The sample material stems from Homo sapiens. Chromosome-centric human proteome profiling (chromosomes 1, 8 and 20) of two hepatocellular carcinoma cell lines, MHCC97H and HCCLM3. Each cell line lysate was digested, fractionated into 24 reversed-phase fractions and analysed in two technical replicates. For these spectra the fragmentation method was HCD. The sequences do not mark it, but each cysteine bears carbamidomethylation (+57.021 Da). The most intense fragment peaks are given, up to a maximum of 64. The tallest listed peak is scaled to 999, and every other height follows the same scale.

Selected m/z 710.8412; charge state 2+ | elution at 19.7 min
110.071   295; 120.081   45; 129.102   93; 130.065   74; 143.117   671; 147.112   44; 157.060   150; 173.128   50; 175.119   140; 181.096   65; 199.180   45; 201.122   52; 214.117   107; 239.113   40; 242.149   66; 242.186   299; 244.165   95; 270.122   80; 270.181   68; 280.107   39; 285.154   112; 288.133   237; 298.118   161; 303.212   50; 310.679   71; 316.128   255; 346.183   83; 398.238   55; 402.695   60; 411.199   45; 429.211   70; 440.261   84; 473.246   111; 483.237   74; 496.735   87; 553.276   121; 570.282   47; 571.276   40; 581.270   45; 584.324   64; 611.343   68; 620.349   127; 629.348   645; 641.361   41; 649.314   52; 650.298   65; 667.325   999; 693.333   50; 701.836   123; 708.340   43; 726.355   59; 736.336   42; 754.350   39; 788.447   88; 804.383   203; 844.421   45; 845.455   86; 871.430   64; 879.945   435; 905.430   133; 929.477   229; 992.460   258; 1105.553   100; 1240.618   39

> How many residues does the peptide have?
12 residues in total.

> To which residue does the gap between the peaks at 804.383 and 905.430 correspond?
The spacing of 101.047 matches threonine (T), whose residue mass is 101.048.

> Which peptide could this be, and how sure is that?
EWLSTHPSHGNR
ID confidence: almost certain
Competing matches: none in contention

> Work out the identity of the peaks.
imm H at 110.071 | int(LS-CO) at 173.128 | y(1)+ at 175.119 | int(LS) at 201.122 | int(TH) at 239.113 | a(2)+ at 288.133 | b(2)-H2O+ at 298.118 | b(2)+ at 316.128 | y(3)+ at 346.183 | y(7)++ at 402.695 | b(3)-H2O+ at 411.199 | b(3)+ at 429.211 | y(4)+ at 483.237 | y(9)++ at 496.735 | y(10)++ at 553.276 | y(6)-H2O+ at 649.314 | y(6)-NH3+ at 650.298 | y(6)+ at 667.325 | precursor-H2O++ at 701.836 | a(6)+ at 726.355 | b(6)-H2O+ at 736.336 | b(6)+ at 754.350 | y(7)+ at 804.383 | y(8)+ at 905.430 | y(9)+ at 992.460 | y(10)+ at 1105.553

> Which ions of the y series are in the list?
y1, y3, y4, y6, y7, y8, y9 and y10.

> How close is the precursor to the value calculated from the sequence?
The calculated m/z equals 710.8395; accordingly, the error equals +2.5 ppm.